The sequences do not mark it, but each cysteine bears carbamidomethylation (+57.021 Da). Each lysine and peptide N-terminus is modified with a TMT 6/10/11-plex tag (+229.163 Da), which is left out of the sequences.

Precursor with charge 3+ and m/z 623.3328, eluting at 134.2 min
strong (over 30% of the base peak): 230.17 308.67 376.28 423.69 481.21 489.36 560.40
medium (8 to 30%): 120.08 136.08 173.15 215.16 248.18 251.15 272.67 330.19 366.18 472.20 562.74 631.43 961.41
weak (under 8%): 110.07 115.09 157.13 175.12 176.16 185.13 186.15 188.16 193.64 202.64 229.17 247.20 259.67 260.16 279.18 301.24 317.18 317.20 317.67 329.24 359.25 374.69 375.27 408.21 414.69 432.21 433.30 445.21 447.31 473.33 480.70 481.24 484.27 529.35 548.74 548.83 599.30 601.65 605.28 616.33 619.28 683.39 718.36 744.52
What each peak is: 481.21 is b_6(2+) | 230.17 is whole tag | 376.28 is y_1 | 423.69 is b_5(2+) | 308.67 is b_3(2+) | 489.36 is y_2 | 560.40 is y_3 | 631.43 is y_4 | 366.18 is b_4(2+) | 136.08 is imm(Y) | 562.74 is b_7(2+) | 961.41 is b_6 | 251.15 is b_2(2+) | 472.20 is b_6-H2O(2+) | 157.13 is int(LA-CO) | 619.28 is b_8(2+) | 414.69 is b_5-H2O(2+) | 359.25 is y_1-NH3 | 193.64 is b_1(2+) | 599.30 is b_3-NH3 | 185.13 is int(LA) | 744.52 is y_5 | 616.33 is b_3 | 484.27 is b_2-NH3
Assignment: RDDDDDYLAALK [0.99]
PTMs: only the fixed ones
Elemental formula: C75[13C]8H132N18[15N]2O28
Calculated monoisotopic mass: 1866.9729 Da
Precursor error: +2.0 ppm
Share of listed intensity explained: 72%
Cleavages seen: 11 of 11
Stretches of unproven order: none

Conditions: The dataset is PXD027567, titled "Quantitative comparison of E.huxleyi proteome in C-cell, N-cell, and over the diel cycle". Taxonomy: Emiliania huxleyi. The sample was digested using trypsin. The spectra come from Q Exactive HF, and fragmentation was by HCD.